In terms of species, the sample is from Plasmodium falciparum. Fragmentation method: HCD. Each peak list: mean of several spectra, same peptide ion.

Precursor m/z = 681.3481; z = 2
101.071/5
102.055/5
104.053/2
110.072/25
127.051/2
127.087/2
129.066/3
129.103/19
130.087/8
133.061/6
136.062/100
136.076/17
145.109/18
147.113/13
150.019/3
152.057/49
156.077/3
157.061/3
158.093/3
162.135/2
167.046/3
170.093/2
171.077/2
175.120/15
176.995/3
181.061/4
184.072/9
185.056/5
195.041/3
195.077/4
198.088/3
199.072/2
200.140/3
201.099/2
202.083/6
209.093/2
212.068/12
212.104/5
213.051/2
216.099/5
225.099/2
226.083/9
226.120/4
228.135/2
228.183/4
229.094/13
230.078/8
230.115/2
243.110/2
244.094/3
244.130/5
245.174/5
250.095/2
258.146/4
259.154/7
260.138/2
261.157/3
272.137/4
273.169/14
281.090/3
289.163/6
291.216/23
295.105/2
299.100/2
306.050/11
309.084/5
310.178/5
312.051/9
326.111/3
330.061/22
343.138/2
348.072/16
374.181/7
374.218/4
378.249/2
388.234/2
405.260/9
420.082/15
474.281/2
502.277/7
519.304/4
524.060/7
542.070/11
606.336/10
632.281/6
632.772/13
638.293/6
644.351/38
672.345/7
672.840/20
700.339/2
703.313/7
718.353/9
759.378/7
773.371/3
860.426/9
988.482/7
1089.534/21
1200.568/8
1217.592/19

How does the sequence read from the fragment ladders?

Neutral mass 1360.682 Da (precursor m/z 681.3481, 2+).

The y ions, taken from the C-terminus, build up from water plus a proton (19.018):
y1 175.120: +156.102 = R
y2 289.163: +114.043 = N
y 644.351: +355.188 = an unread stretch
y 759.378: +115.027 = D
y 860.426: +101.048 = T
y 988.482: +128.056 = Q
y 1089.534: +101.052 = T
From the last y ion to the intact peptide (MH+): 272.15 = Q with the terminal +144.10

Reading from the N-terminal end, the b series starts at a proton (1.007):
b1 273.169: +272.162 = Q with the terminal +144.10
b2 374.218: +101.049 = T
b3 502.277: +128.059 = Q
b5 718.353: +216.076 = perhaps C + L/I, or D + T, or E + S (order unknown)

That gives [iTRAQ4plex]-QTQTD[355.188 Da]NR; these steps do not settle the rest.

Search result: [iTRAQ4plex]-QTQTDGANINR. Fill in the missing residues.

Gap 355.188 -> GANI (355.186)
Calculated mass 1360.682 Da; observed 1360.682 Da.

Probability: 0.99
Peak assignments: 175.120 is y1, 289.163 is y2, 644.351 is y6, 759.378 is y7, 860.426 is y8, 988.482 is y9, 1089.534 is y10, 273.169 is b1, 374.218 is b2, 502.277 is b3, 718.353 is b5, 158.093 is y1-NH3, 272.137 is y2-NH3, 700.339 is b5-H2O, 245.174 is a1, 474.281 is a3, 672.345 is prec-H2O^2, 672.840 is prec-NH3^2, 243.110 is int. GAN, 244.094 is int. DGA, 101.071 is imm Q, 145.109 is intact tag